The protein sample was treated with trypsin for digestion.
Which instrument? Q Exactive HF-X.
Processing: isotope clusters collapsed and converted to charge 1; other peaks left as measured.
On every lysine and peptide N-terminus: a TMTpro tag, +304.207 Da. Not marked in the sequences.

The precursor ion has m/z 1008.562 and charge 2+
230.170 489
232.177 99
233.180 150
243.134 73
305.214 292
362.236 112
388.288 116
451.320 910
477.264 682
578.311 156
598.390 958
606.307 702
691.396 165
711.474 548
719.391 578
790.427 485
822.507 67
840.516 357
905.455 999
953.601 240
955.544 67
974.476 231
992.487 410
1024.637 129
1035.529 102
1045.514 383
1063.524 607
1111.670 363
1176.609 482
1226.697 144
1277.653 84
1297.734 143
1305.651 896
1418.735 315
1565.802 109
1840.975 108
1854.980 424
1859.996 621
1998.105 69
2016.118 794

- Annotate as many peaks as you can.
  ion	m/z
y(1)	451.320
y(2)	598.390
y(3)	711.474
y(4)	840.516
y(5)	953.601
y(6)	1024.637
y(7)	1111.670
y(8)	1226.697
y(9)	1297.734
b(1)	362.236
b(2)	477.264
b(3)	606.307
b(4)	719.391
b(5)	790.427
b(6)	905.455
b(7)	992.487
b(8)	1063.524
b(9)	1176.609
b(10)	1305.651
b(11)	1418.735
b(12)	1565.802
y(4)-H2O	822.507
b(7)-H2O	974.476
b(8)-H2O	1045.514
a(3)	578.311
a(4)	691.396
a(8)	1035.529
a(10)	1277.653
precursor	2016.118
EL internal	243.134
cleaved tag	305.214

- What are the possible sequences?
  - GDELADSALEIFK | firm

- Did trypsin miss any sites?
  None were missed.

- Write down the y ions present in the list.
  y1, y2, y3, y4, y5, y6, y7, y8 and y9.